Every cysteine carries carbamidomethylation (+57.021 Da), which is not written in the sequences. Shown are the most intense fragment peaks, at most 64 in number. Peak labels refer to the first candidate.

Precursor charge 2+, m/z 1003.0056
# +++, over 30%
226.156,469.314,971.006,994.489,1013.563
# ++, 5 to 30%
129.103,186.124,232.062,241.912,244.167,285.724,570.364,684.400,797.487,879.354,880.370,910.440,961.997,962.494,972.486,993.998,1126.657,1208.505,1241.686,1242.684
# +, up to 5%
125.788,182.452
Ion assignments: 244.167 y2, 469.314 y4, 570.364 y5, 684.400 y6, 797.487 y7, 1013.563 y9, 1126.657 y10, 1241.686 y11, 910.440 y16^2, 186.124 b2, 879.354 b8, 1208.505 b11, 129.103 y1-H2O, 226.156 y2-H2O, 971.006 precursor-CH4SO^2, 993.998 precursor-H2O^2, 994.489 precursor-NH3^2, 1242.684 y11 iso1
Call: GKSESQM[Oxidation]DITDINTPKPK
Estimated confidence: 99%
Formula: C83H141N23O32S; Bond coverage: 9 of 17; Protein: Neprilysin (MME, P08473); Organism: Homo sapiens

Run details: The biological source of the sample is Homo sapiens. enzyme=trypsin. MS2 fragmentation method: HCD.